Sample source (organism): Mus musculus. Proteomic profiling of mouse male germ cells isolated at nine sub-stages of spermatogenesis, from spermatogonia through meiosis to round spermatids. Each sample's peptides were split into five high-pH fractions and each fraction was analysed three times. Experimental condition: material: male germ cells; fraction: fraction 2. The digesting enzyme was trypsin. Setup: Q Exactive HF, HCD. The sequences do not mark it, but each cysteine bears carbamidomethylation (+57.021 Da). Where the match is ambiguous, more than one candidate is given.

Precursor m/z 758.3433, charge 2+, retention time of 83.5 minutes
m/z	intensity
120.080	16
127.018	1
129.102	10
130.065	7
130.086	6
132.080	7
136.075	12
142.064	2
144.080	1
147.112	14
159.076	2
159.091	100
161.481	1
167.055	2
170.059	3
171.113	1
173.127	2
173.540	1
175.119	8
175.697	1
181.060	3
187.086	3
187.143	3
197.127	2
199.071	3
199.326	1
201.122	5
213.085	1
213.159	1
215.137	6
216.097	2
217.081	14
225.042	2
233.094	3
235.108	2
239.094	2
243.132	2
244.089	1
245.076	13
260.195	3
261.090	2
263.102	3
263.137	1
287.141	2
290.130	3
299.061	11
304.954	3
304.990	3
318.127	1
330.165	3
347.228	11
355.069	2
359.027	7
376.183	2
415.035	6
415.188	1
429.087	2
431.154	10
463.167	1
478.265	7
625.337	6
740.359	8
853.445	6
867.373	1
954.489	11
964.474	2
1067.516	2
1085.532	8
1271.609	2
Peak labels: 120.08: F immonium | 129.10: y1-H2O | 130.09: y1-NH3 | 147.11: y1 | 159.09: W immonium | 173.13: int SI-CO | 187.14: int TI-CO | 197.13: int TI-H2O | 201.12: int SI | 215.14: int TI | 217.08: a2 | 233.09: int MT | 235.11: int DF-CO | 245.08: b2 | 260.20: y2 | 263.10: int DF | 290.13: int WM-CO | 318.13: int WM | 330.17: int TID | 347.23: y3 | 376.18: int IDF | 431.15: b3 | 478.27: y4 | 625.34: y5 | 740.36: y6 | 853.45: y7 | 954.49: y8 | 1067.52: y9-H2O | 1085.53: y9 | 1271.61: y10
Proposed peptides:
#1 DEWMTIDFMSIK | 0.99
Elemental formula: C68H102N14O21S2 | Taxon: Mus musculus | Precursor neutral mass: 1514.672 Da | Residues whose order the peaks leave open: D1-E2